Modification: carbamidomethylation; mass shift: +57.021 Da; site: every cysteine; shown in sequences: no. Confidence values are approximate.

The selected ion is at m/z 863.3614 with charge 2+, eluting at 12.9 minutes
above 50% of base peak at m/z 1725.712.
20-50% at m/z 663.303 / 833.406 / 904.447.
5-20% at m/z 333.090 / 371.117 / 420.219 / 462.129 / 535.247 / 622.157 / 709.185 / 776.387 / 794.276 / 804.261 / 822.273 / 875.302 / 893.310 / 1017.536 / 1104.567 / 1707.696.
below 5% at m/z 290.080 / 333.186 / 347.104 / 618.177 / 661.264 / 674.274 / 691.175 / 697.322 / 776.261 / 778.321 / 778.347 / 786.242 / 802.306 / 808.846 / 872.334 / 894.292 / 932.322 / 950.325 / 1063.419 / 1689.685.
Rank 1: DGCECSIAGLQDSTGR (prob. 0.99)
Modifications: only the fixed ones
Theoretical neutral mass: 1724.7094 Da
Precursor error: -0.7 ppm
Share of listed intensity explained: 88%
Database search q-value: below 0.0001
Protein: Phosphoribosylformylglycinamidine synthase (Amuc_0535, B2UP03)
Precursor neutral mass: 1724.708 Da
Order not fixed by the main ion series: D1-C3, T14-R16
Peak labels: int. CE (290.08) | b3 (333.09) | y3 (333.19) | int. GCE (347.10) | y4 (420.22) | b4 (462.13) | y5 (535.25) | b5 (622.16) | y6 (663.30) | b6-H2O (691.18) | y13^2 (697.32) | b6 (709.19) | y7 (776.39) | a7 (794.28) | b7-H2O (804.26) | b7 (822.27) | y8 (833.41) | b8-H2O (875.30) | b8 (893.31) | y9 (904.45) | b9-H2O (932.32) | b9 (950.33) | y10 (1017.54) | b10 (1063.42) | y11 (1104.57) | precursor (1725.71)

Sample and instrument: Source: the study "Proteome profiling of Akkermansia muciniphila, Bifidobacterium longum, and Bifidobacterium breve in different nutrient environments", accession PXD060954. Sample organism: Akkermansia muciniphila ATCC BAA-835. Recorded for this sample: strain: ATCC BAA-835; treatment: monoculture; medium: BHI base medium; material: cell pellet; time: 24 h. The digesting enzyme was trypsin. Tandem mass spectra were obtained on timsTOF Pro.